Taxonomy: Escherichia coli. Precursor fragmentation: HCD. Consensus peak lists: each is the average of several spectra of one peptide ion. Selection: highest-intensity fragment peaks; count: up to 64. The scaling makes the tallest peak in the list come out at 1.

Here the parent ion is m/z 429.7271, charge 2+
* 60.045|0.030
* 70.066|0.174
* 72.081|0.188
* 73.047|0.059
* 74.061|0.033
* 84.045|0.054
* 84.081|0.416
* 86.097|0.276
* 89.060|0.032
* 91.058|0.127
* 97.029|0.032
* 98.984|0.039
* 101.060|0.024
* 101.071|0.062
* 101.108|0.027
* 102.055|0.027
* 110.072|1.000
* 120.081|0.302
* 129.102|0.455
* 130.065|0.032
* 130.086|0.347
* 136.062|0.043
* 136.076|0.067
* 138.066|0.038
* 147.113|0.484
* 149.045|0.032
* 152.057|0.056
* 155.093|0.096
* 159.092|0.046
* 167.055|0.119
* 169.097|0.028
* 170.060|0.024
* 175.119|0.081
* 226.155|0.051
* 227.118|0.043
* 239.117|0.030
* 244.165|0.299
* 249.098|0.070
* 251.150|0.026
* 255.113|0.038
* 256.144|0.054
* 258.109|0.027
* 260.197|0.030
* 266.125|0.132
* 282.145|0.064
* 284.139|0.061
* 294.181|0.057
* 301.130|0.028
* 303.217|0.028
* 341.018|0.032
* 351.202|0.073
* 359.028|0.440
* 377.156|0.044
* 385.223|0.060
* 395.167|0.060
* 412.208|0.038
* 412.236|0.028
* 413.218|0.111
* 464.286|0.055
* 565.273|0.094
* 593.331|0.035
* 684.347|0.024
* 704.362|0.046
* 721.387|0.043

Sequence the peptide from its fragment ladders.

Converting the precursor at m/z 429.7271 (2+) to neutral mass gives 857.440 Da.

y series (read from the C-terminus; start 19.018, water plus a proton):
y1 147.113: +128.095 = K
y2 294.181: +147.068 = F
y3 351.202: +57.021 = G
y4 464.286: +113.084 = L/I
y5 593.331: +129.045 = E
y6 721.387: +128.056 = Q
Mass difference, last y ion to MH+: 137.06 = H

The b-ion series, read from the N-terminus, with a start of 1.007 (one proton):
b2 266.125: +265.118 = a gap that fits H + Q (order open)
b3 395.167: +129.042 = E
b5 565.273: +170.106 = a gap that fits A + V, or G + L/I (order open)
Last b -> MH+ - H2O (whole peptide): 275.16 = a gap that fits F + K (order open)

The matched peptide reads HQELGFK and has a calculated mass of 857.440 Da. The steps do not tell L from I, so the letters chosen there are not shown by the ladders.

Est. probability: 99%
Peak assignments: {"y(1)": 147.113, "y(2)": 294.181, "y(3)": 351.202, "y(4)": 464.286, "y(5)": 593.331, "y(6)": 721.387, "b(2)": 266.125, "b(3)": 395.167, "b(5)": 565.273, "y(1)-H2O": 129.102, "y(1)-NH3": 130.086, "y(6)-NH3": 704.362, "b(2)-NH3": 249.098, "b(3)-H2O": 377.156, "int. QE": 258.109, "imm(E-H2O)": 84.045, "imm(K-NH3)": 84.081, "imm(L/I)": 86.097, "imm(Q)": 101.071, "imm(K)": 101.108, "imm(E)": 102.055, "imm(H)": 110.072, "imm(F)": 120.081}